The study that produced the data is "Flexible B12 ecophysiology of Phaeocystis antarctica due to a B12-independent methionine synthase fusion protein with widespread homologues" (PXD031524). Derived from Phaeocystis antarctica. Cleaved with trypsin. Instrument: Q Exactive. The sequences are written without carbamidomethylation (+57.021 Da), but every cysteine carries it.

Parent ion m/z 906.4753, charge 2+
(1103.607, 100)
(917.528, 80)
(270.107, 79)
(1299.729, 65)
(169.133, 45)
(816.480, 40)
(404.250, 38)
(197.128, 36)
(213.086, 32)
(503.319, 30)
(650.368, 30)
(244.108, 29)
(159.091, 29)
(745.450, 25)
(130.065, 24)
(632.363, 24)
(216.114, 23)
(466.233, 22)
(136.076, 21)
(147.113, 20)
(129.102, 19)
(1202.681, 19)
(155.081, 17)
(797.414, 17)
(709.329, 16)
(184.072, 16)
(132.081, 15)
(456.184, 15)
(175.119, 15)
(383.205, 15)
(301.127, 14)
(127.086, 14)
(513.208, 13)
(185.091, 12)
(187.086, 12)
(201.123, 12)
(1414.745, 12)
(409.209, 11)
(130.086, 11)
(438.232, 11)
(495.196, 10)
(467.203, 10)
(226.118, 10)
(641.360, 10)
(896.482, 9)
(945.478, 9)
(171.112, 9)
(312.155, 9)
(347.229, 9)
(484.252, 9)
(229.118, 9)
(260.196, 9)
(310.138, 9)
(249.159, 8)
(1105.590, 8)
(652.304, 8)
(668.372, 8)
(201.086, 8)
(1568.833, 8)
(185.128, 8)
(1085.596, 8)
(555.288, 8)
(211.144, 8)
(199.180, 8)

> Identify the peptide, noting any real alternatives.
GWGPDPVWTALEVGSIK 90%

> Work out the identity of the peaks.
127.09 [internal-GP-CO]; 129.10 [y1-H2O]; 130.09 [y1-NH3]; 147.11 [y1]; 155.08 [internal-GP]; 159.09 [imm. W]; 169.13 [internal-PV-CO]; 185.09 [internal-PD-CO]; 185.13 [internal-AL]; 197.13 [internal-PV]; 201.12 [internal-SI]; 213.09 [internal-PD]; 216.11 [a2]; 229.12 [internal-EV]; 244.11 [b2]; 260.20 [y2]; 270.11 [internal-GPD]; 301.13 [b3]; 310.14 [internal-PDP]; 312.16 [internal-DPV]; 347.23 [y3]; 383.21 [internal-PVW]; 404.25 [y4]; 409.21 [internal-PDPV]; 456.18 [internal-WGPD]; 484.25 [internal-PVWT]; 495.20 [b5-H2O]; 503.32 [y5]; 513.21 [b5]; 555.29 [internal-PVWTA]; 632.36 [y6]; 641.36 [y12-H2O++]; 650.37 [y12++]; 668.37 [internal-PVWTAL]; 709.33 [b7]; 745.45 [y7]; 816.48 [y8]; 917.53 [y9]; 1085.60 [y10-H2O]; 1103.61 [y10]; 1202.68 [y11]; 1299.73 [y12]; 1414.75 [y13]; 1568.83 [y15]

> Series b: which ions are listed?
b2, b3, b5 and b7.

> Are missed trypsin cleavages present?
Zero missed sites.

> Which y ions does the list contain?
y1, y2, y3, y4, y5, y6, y7, y8, y9, y10, y11, y12, y13 and y15.